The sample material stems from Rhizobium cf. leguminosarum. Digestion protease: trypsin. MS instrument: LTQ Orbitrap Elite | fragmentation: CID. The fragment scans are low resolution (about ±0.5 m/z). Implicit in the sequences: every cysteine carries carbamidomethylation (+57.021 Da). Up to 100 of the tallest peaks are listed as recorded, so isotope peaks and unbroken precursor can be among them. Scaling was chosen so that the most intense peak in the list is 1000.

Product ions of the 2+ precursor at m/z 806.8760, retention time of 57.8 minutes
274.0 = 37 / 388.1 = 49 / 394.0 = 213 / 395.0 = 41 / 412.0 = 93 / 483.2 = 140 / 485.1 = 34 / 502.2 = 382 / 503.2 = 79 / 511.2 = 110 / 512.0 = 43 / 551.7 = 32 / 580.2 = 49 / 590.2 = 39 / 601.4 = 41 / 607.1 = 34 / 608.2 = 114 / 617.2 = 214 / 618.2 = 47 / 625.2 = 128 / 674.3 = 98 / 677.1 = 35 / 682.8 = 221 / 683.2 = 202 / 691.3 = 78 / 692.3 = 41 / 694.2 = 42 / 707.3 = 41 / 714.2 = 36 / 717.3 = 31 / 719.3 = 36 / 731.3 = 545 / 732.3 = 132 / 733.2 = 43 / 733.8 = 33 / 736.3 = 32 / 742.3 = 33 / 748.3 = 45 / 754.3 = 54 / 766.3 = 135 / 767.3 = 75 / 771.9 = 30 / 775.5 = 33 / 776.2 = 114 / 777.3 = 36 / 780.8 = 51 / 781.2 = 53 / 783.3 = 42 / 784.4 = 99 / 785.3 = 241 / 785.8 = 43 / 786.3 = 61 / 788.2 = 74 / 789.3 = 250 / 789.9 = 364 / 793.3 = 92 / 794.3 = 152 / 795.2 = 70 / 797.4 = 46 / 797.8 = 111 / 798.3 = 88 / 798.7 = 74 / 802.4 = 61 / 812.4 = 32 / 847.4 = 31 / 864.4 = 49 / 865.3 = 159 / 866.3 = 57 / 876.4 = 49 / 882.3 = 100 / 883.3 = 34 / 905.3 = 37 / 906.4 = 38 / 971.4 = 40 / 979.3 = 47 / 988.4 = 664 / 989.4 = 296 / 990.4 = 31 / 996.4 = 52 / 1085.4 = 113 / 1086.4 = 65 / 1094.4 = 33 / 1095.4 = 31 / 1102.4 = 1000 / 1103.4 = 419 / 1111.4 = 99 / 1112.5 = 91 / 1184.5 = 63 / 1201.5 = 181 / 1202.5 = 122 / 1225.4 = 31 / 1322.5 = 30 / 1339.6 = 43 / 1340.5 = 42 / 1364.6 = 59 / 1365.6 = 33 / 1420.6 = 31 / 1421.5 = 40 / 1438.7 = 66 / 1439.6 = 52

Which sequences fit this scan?
FTYVNWANDNNVR
Confidence: confident
Could also be: n/a

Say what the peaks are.
1102.4 [y_9] | 988.4 [y_8] | 731.3 [y_6] | 1103.4 [y_9 M+1] | 502.2 [y_4] | 989.4 [y_8 M+1] | 785.3 [y_7-NH3] | 682.8 [y_11++] | 617.2 [y_5] | 394.0 [b_3-H2O] | 1201.5 [y_10] | 865.3 [b_7-NH3] | 794.3 [b_6-NH3] | 483.2 [a_4] | 732.3 [y_6 M+1] | 625.2 [b_5] | 1202.5 [y_10 M+1] | 608.2 [b_5-NH3] | 1085.4 [y_9-NH3] | 797.8 [prec-H2O++] | 511.2 [b_4] | 882.3 [b_7] | 1111.4 [b_9] | 412.0 [b_3] | 793.3 [b_6-H2O] | 503.2 [y_4 M+1] | 795.2 [b_6-NH3 M+1] | 1438.7 [b_12] | 1086.4 [y_9-NH3 M+1] | 1184.5 [y_10-NH3] | 802.4 [y_7] | 1364.6 [y_11] | 866.3 [b_7-NH3 M+1] | 996.4 [b_8] | 1439.6 [b_12 M+1] | 388.1 [y_3] | 864.4 [b_7-H2O] | 979.3 [b_8-NH3] | 618.2 [y_5 M+1] | 512.0 [b_4 M+1] | 783.3 [a_6] | 395.0 [b_3-H2O M+1] | 971.4 [y_8-NH3] | 1421.5 [b_12-NH3] | 714.2 [y_6-NH3] | 883.3 [b_7 M+1] | 1365.6 [y_11 M+1] | 1094.4 [b_9-NH3] | 551.7 [y_9++] | 1420.6 [b_12-H2O] | 1225.4 [b_10] | 1322.5 [b_11-NH3]

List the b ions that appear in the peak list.
b3, b4, b5, b7, b8, b9, b10 and b12.